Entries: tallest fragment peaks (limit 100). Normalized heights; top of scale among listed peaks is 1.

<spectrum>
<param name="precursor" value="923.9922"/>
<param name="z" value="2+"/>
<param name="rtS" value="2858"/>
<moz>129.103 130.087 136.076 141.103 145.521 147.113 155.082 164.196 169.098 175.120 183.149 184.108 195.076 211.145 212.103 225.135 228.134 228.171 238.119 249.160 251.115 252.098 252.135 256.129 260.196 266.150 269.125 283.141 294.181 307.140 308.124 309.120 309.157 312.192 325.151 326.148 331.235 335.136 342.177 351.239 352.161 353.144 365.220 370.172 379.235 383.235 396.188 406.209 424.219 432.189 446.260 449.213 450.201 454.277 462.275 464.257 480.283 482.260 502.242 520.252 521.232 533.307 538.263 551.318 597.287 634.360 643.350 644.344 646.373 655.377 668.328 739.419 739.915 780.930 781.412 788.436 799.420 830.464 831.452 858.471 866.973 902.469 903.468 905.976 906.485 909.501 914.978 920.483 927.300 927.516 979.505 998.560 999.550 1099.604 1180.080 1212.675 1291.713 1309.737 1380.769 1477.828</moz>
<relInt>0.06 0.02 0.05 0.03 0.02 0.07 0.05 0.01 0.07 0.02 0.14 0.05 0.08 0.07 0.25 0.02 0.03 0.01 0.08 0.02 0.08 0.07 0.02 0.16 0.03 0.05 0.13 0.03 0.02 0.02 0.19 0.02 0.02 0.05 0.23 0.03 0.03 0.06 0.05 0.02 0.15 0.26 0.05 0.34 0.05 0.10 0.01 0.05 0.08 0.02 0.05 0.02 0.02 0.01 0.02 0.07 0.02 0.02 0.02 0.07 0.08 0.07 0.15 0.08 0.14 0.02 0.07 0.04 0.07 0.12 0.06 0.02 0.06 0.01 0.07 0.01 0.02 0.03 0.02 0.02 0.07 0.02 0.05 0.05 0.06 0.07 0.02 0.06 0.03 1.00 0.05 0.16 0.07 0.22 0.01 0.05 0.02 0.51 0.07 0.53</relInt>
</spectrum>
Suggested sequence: NPGTPAPITAPPSTVDALK (fairly confident)
Molecular formula: C82H135N21O27
Bonds covered: 16 of 18
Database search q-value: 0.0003
From protein: DUF967 domain-containing protein (BJF96_g778, A0A2J8DPP8)
Taxon: Verticillium dahliae
Neutral mass: 1845.970 Da
Explained peaks:
- 129.103: y1-H2O+
- 130.087: y1-NH3+
- 141.103: int. PA-CO
- 147.113: y1+
- 155.082: int. PG
- 169.098: int. PA
- 183.149: int. PI-CO
- 184.108: a2+
- 195.076: b2-NH3+
- 211.145: int. PI
- 212.103: b2+
- 238.119: int. PGT-H2O
- 251.115: b3-H2O+
- 252.098: b3-NH3+
- 256.129: int. PGT
- 260.196: y2+
- 266.150: int. PAP
- 269.125: b3+
- 294.181: int. PIT-H2O
- 312.192: int. PIT
- 331.235: y3+
- 342.177: a4+
- 352.161: b4-H2O+
- 353.144: b4-NH3+
- 370.172: b4+
- 379.235: int. PAPI
- 424.219: int. PGTPA
- 446.260: y4+
- 449.213: b5-H2O+
- 450.201: b5-NH3+
- 464.257: y9++
- 480.283: int. PAPIT
- 482.260: int. PPSTV
- 520.252: b6-H2O+
- 521.232: b6-NH3+
- 538.263: b6+
- 551.318: int. PAPITA
- 597.287: int. PPSTVD
- 646.373: y6+
- 655.377: y13++
- 739.419: y15++
- 780.930: y16-H2O++
- 830.464: y8+
- 858.471: y18-NH3++
- 866.973: y18++
- 902.469: b10-H2O+
- 903.468: b10-NH3+
- 909.501: y9-H2O+
- 920.483: b10+
- 927.516: y9+
- 998.560: y10+
- 1099.604: y11+
- 1212.675: y12+
- 1291.713: y13-H2O+
- 1309.737: y13+
- 1380.769: y14+
- 1477.828: y15+

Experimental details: Sampled organism(s): Verticillium dahliae JR2. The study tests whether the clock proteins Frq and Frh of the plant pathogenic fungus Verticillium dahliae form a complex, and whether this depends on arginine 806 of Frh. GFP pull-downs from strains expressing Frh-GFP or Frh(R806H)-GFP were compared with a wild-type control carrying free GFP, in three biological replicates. Experimental condition: strain: JR2; material: mycelium; medium: simulated xylem medium (liquid); time: 2 days. The digestion used trypsin. Note that the data were acquired on Q Exactive HF with HCD fragmentation.